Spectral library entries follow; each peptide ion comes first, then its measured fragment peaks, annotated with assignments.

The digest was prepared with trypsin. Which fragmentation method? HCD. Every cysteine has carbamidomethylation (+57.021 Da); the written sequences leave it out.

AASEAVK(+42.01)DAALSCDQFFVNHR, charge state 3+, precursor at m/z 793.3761
175.119 <399> y1
187.071 <150> internal DA
189.087 <160> internal SE-CO
199.071 <177> internal SE-H2O
212.103 <235> b3-H2O
217.082 <529> internal SE
230.113 <245> b3
258.108 <313> internal DAA
270.108 <236> internal ASE-H2O
270.181 <125> internal VK(+42.01)
286.139 <302> internal K(+42.01)D
288.119 <693> internal ASE
312.178 <652> y2
341.145 <397> b4-H2O
341.214 <117>
357.176 <433> internal K(+42.01)DA
359.155 <330> b4
371.192 <139> internal DAAL
385.208 <156> internal VK(+42.01)D
409.194 <122> y3-NH3
412.181 <299> b5-H2O
426.221 <540> y3
427.210 <164>
428.212 <239> internal K(+42.01)DAA
430.191 <309> b5
440.213 <111>
456.248 <106> internal AVK(+42.01)D
458.224 <133>
511.250 <159> b6-H2O
525.289 <359> y4
527.280 <117>
529.261 <182> b6
655.288 <218> y10++
672.358 <541> y5
674.331 <151>
699.364 <104> b7
711.830 <145> y11++
746.353 <135>
747.350 <169> y12++
782.869 <285> y13++
787.708 <189> precursor-NH3+++
819.426 <413> y6
840.383 <638> y14++
925.436 <999> y15++
930.457 <189> y7-NH3
940.976 <104>
947.484 <443> y7
974.970 <548> y16++
975.470 <807> y16++ 13C
1010.490 <460> y17++
1010.989 <777> y17++ 13C
1062.511 <265> y8
1075.508 <187>
1118.526 <194> y19++
1119.026 <379> y19++ 13C
1222.541 <317> y9
1249.600 <117>
1292.550 <125> y10-NH3
1309.574 <817> y10
1422.660 <359> y11
1493.698 <205> y12
1564.737 <108> y13
1565.738 <138> y13 13C
1679.770 <161> y14
Estimated confidence: 90%

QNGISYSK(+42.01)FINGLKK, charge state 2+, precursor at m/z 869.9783
120.081 <101> Imm-F
126.091 <107> Imm-K(ac)-NH3
129.102 <267> y1-H2O
136.075 <54> Imm-Y
138.091 <108>
143.117 <61> Imm-K(ac)
147.112 <107> y1
172.071 <72> internal NG
175.118 <51>
198.087 <64>
201.122 <58> internal IS
223.107 <72>
225.097 <71> b2-H2O
226.082 <146> b2-NH3
229.118 <48>
240.134 <123> internal SK(+42.01)-H2O
243.108 <149> b2
257.160 <75>
258.144 <72> internal SK(+42.01)
262.056 <158>
275.206 <104> y2
282.118 <87> b3-H2O
283.103 <124> b3-NH3
285.155 <103> internal NGI
300.130 <227> b3
340.069 <65>
350.182 <232>
351.163 <122>
367.207 <54>
368.191 <165>
385.219 <49> a4
395.204 <57> b4-H2O
396.186 <76> b4-NH3
405.212 <76> internal SK(+42.01)F
413.211 <87> b4
445.312 <113> y4
465.209 <75>
483.221 <72> b5-NH3
559.356 <209> y5
560.349 <49>
644.357 <67>
672.440 <96> y6
704.391 <60>
808.415 <49>
816.957 <54>
817.461 <76>
819.509 <154> y7
824.405 <69>
852.459 <70>
852.953 <137>
860.974 <336> precursor-H2O++
861.468 <999> precursor-NH3++
864.430 <76>
864.773 <170>
865.112 <108>
865.434 <94>
989.614 <127> y8
1076.648 <215> y9
1163.589 <73>
1208.627 <474>
1239.719 <146> y10
1309.712 <66> y11-NH3
1326.741 <335> y11
1496.871 <61>
Estimated confidence: 90%

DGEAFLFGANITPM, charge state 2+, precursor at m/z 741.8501
104.053 <25> Imm-M
110.071 <19>
118.032 <17>
120.081 <102> Imm-F
129.102 <71>
136.076 <61>
138.091 <112>
143.118 <71>
147.113 <42>
153.103 <17>
155.117 <17>
159.113 <19>
167.055 <92>
171.113 <63> internal TP-CO
173.055 <22> b2
173.129 <50>
175.119 <25>
187.071 <25> internal GE
187.089 <17>
199.107 <18> internal TP
201.087 <50> internal EA
201.123 <70>
239.094 <61>
242.148 <18>
247.111 <999> y2
258.108 <26> internal GEA
299.061 <224>
302.097 <86> b3
311.171 <18>
313.189 <20>
344.977 <23>
348.158 <89> y3
355.069 <26>
359.028 <73>
373.133 <66> b4
404.145 <24>
415.035 <25>
422.224 <56>
429.090 <23>
457.240 <55>
484.739 <21>
503.262 <20>
520.205 <39> b5
521.292 <26>
587.286 <18>
588.280 <18>
596.298 <18>
604.309 <49>
605.295 <24> a6
621.360 <24>
633.291 <52> b6
691.401 <96>
696.323 <20>
700.358 <18>
780.353 <27> b7
804.488 <23>
861.508 <106>
908.414 <43> b9
1004.463 <22>
1022.458 <27> b10
1135.544 <42> b11
1219.546 <21> b12-NH3
1236.591 <18> b12
1237.584 <20> b12 13C
Estimated confidence: 99%